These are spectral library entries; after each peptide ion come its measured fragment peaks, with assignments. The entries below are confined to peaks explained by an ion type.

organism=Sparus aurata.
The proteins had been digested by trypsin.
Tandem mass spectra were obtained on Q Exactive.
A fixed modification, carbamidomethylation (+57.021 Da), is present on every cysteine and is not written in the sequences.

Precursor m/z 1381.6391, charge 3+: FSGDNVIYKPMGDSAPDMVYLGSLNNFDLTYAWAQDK
Mz 315.126 Int 20 "internal AQD" / Mz 344.124 Int 39 "internal PDM" / Mz 372.182 Int 18 "y3-18"
Mz 390.196 Int 21 "y3" / Mz 401.147 Int 37 "internal PMGD" / Mz 461.234 Int 100 "y4"
Mz 561.275 Int 17 "b10^2" / Mz 603.239 Int 25 "b6-17" / Mz 620.265 Int 39 "b6"
Mz 647.311 Int 78 "y5" / Mz 718.346 Int 96 "y6" / Mz 733.344 Int 37 "b7"
Mz 881.410 Int 51 "y7" / Mz 982.459 Int 41 "y8" / Mz 983.460 Int 43 "y8+i"
Mz 1095.536 Int 26 "y9" / Mz 1210.566 Int 79 "y10" / Mz 1357.637 Int 48 "y11"
Mz 1471.683 Int 27 "y12" / Mz 1472.675 Int 46 "y12+i" / Mz 1582.716 Int 24 "b15"
Mz 1583.706 Int 32 "b15+i" / Mz 1585.718 Int 52 "y13" / Mz 1586.710 Int 57 "y13+i"
Mz 1698.807 Int 42 "y14" / Mz 1842.845 Int 46 "y16" / Mz 1843.847 Int 87 "y16+i"
Mz 1917.888 Int 37 "y34-17^2" / Mz 1955.942 Int 40 "y17"
Assignment confidence: 99%